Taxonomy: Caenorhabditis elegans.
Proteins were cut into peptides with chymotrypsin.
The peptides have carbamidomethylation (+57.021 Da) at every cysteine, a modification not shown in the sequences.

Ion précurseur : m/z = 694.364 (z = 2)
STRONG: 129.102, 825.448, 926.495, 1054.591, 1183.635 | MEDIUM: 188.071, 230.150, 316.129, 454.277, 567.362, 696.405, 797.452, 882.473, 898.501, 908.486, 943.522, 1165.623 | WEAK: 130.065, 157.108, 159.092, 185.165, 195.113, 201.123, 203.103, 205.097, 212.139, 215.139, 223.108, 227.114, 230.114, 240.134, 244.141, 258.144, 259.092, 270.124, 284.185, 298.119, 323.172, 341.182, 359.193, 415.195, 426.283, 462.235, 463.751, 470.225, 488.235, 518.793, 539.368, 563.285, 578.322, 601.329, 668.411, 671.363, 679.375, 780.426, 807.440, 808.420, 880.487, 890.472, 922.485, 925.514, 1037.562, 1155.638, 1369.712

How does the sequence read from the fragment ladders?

Precursor m/z 694.364, charge 2+, neutral mass 1386.713 Da.

y series, read from the C-terminus, beginning at water plus a proton (19.018):
y1 205.097: +186.079 = W
y3 462.235: +257.138 = tentatively E + K, or R + T, order unknown
y4 563.285: +101.050 = T
MH+ - last y ion: 824.44 = a stretch of undetermined residues

b ladder from the N-terminus, baseline proton = 1.007:
b2 244.141: +243.134 = tentatively D + K, or R + S, order unknown
b4 454.277: +210.136 = tentatively L/I + P, order unknown
b5 567.362: +113.085 = L/I
b6 696.405: +129.043 = E
b7 825.448: +129.043 = E
b8 926.495: +101.047 = T
b9 1054.591: +128.096 = K
b10 1183.635: +129.044 = E
Final b -> MH+ less water: 186.08 = W

Partial sequence: (243.134 Da)(210.136 Da)LEETKEW. I and L are not distinguished.

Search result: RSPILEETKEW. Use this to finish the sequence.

The gap of 243.134 is RS, calculated 243.133.
The gap of 210.136 is PI, calculated 210.137.
Whole peptide: calculated 1386.714 Da, measured 1386.713.

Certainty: near certain, 99%
Ion assignments:
159.092,W immonium
205.097,y1
212.139,internal-TK-H2O
227.114,b2-NH3
230.150,internal-TK
240.134,internal-KE-H2O
244.141,b2
258.144,internal-KE
259.092,internal-EE
284.185,b5++
316.129,y2-H2O
341.182,internal-ETK-H2O
359.193,internal-ETK
426.283,a4
454.277,b4
462.235,y3
463.751,b8++
488.235,internal-EETK
518.793,b9-H2O++
539.368,a5
563.285,y4
567.362,b5
668.411,a6
679.375,b6-NH3
696.405,b6
797.452,a7
807.440,b7-H2O
808.420,b7-NH3
825.448,b7
898.501,a8
908.486,b8-H2O
926.495,b8
1037.562,b9-NH3
1054.591,b9
1155.638,a10
1165.623,b10-H2O
1183.635,b10